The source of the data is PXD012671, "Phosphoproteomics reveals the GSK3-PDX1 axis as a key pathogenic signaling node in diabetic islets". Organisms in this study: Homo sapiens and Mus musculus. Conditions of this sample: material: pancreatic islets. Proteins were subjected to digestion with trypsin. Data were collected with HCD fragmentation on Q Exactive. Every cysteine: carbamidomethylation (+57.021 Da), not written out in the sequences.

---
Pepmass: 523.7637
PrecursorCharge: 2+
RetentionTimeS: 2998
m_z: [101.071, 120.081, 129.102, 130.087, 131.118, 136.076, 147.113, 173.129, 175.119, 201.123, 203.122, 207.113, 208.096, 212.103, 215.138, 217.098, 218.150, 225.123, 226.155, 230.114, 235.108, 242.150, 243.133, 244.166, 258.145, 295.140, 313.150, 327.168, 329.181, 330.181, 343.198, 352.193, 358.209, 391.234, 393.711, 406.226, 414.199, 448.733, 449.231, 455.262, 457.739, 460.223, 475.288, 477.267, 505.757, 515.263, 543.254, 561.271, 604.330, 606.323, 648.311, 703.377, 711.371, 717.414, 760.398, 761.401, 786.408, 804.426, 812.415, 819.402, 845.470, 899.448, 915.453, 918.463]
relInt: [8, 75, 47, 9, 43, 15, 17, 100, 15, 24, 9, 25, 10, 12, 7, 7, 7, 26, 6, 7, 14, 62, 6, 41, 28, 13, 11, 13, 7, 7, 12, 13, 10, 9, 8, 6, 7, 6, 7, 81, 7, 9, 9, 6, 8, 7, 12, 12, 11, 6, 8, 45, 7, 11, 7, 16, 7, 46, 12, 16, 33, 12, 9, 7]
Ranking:
1) FSLQ[Deamidated]DPPNK	95%
Molecular formula: C47H71N11O16
Precursor mass error: +4.6 ppm
Intensity explained: 27%
Cleavages seen: 5 of 8
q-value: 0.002
Observed mass: 1045.513 Da
Annotated peaks: {"Imm-F": 120.081, "y1-H2O": 129.102, "y1-NH3": 130.087, "y1": 147.113, "a2": 207.113, "b2-H2O": 217.098, "b2": 235.108, "b3-H2O": 330.181, "y3": 358.209, "y4": 455.262, "y7": 812.415, "y8": 899.448}